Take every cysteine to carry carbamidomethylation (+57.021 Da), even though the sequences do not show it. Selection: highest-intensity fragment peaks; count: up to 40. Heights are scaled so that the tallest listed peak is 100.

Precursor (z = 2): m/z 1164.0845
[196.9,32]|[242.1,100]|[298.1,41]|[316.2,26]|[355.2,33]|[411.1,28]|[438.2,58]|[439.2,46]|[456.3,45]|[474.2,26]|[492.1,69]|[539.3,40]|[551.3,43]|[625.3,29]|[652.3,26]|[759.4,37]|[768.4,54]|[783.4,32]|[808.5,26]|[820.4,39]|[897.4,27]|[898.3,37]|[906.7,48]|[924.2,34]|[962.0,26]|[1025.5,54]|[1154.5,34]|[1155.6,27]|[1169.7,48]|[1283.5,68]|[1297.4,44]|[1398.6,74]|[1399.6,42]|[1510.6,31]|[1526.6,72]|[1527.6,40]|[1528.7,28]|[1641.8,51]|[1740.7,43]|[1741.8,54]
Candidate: GTTITLTLQDEEKEYIESTR (99%)
Modifications: none; Chemical formula: C99H163N25O39; Monoisotopic mass: 2326.1540 Da; Intensity explained: 53%; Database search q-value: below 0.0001; Protein: ATP-binding region, ATPase-like (Tery_4127, Q10X89); Location: 170-189; Neutral mass: 2326.154 Da
Annotated peaks: 242.1 -> b3-H2O, 355.2 -> b4-H2O, 456.3 -> b5-H2O, 474.2 -> b5, 492.1 -> y4, 768.4 -> y6, 783.4 -> b8-H2O, 820.4 -> y13^2, 897.4 -> y7, 1025.5 -> y8, 1154.5 -> y9, 1283.5 -> y10, 1398.6 -> y11, 1399.6 -> y11+i, 1526.6 -> y12, 1527.6 -> y12+i, 1740.7 -> y14, 1741.8 -> y14+i

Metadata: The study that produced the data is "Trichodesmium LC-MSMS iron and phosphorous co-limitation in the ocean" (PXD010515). The sample material stems from Trichodesmium erythraeum IMS101. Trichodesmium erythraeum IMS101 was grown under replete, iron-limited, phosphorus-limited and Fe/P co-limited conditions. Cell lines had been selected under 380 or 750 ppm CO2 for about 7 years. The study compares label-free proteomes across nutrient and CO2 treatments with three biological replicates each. Conditions of this sample: strain: IMS101. Peptides were generated by digestion with trypsin. Data were collected on Orbitrap Fusion. MS2 resolution: low (0.5 m/z tolerance).